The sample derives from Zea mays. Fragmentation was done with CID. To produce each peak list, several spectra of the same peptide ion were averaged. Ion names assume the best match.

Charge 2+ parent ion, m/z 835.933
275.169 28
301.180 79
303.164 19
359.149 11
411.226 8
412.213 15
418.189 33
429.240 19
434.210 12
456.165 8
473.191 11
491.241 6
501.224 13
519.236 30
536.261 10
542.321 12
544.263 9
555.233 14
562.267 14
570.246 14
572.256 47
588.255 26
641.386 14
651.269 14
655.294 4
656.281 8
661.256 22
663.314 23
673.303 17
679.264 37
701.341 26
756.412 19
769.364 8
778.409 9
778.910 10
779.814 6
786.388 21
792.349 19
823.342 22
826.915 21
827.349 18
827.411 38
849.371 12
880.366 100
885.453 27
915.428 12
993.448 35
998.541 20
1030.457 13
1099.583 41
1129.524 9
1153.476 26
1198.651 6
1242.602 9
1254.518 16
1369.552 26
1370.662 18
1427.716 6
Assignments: y(3) (301.18) | b(3) (359.15) | y(4)-H2O (411.23) | y(4)-NH3 (412.21) | y(4) (429.24) | b(4)-NH3 (456.17) | b(4) (473.19) | y(5) (542.32) | a(5) (544.26) | b(5)-NH3 (555.23) | b(5) (572.26) | y(6) (641.39) | b(6)-H2O (655.29) | b(6)-NH3 (656.28) | b(6) (673.30) | y(7) (756.41) | b(7)-NH3 (769.36) | y(14)(2+) (778.41) | y(14)(2+) 13C (778.91) | b(7) (786.39) | parent-H2O(2+) (826.92) | parent-NH3(2+) (827.41) | y(8) (885.45) | b(8) (915.43) | y(9) (998.54) | b(9) (1030.46) | y(10) (1099.58) | b(10) (1129.52) | y(11) (1198.65) | b(11) (1242.60) | b(12) (1370.66) | y(13) (1427.72)
First choice: DKDNVTLEDVLQPGK, 0.99
Chemical formula: C71H119N19O27